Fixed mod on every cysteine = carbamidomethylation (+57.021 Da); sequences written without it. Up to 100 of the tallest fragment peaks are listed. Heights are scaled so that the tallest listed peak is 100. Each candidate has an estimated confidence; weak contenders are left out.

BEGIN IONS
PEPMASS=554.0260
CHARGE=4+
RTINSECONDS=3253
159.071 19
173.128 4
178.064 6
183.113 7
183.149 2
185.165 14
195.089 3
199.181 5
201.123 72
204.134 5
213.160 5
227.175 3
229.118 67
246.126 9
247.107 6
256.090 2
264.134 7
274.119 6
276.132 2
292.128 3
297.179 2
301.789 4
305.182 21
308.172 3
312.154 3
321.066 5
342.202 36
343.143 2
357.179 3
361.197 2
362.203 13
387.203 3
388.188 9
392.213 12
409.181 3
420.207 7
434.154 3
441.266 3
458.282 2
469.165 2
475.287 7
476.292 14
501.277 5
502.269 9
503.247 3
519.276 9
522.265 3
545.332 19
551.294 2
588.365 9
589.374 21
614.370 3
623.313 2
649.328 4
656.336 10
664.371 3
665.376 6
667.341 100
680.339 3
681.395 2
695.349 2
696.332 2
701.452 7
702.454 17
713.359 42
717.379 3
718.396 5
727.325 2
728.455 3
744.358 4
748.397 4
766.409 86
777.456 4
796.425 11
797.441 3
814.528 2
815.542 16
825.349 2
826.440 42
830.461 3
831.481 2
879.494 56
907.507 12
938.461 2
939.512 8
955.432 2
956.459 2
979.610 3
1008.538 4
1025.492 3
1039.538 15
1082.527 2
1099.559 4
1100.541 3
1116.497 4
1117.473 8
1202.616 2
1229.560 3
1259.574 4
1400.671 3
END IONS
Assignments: 204.13 y2 +GK | 305.18 y3 +T | 420.21 y4 +D | 519.28 y5 +V | 656.34 y6 +H | 713.36 y7 +G | 357.18 y7^2+ | 826.44 y8 +L | 939.51 y9 +I | 1099.56 y10 +C | 1259.57 y11 +C | 744.36 b7 | 695.35 y7-H2O | 696.33 y7-NH3 | 1082.53 y10-NH3 | 256.09 b3-H2O | 727.33 b7-NH3 | 1025.49 b19-NH3^2+
Candidate peptides:
1. SADNLRSPICCILGHVDTGK, probability 0.99
Formula: C91H153N29O31S2 | Error: +0.9 ppm | Bond coverage: 11 of 19 | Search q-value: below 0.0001 | Taxon: Sordaria macrospora | Neutral mass: 2212.075 Da | Stretches of unproven order: S1-S7, P8-I9, G19-K20

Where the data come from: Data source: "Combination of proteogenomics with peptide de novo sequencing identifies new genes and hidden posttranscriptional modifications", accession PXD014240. Sample organism: Sordaria macrospora. Sample details: strain: R19027 (wild type); genotype: wild type; genome: PRJNA391581; material: mycelium; time: 7 days; medium: BMM liquid medium; method: trypsin digestion, pH 8. Enzyme used for proteolysis: trypsin.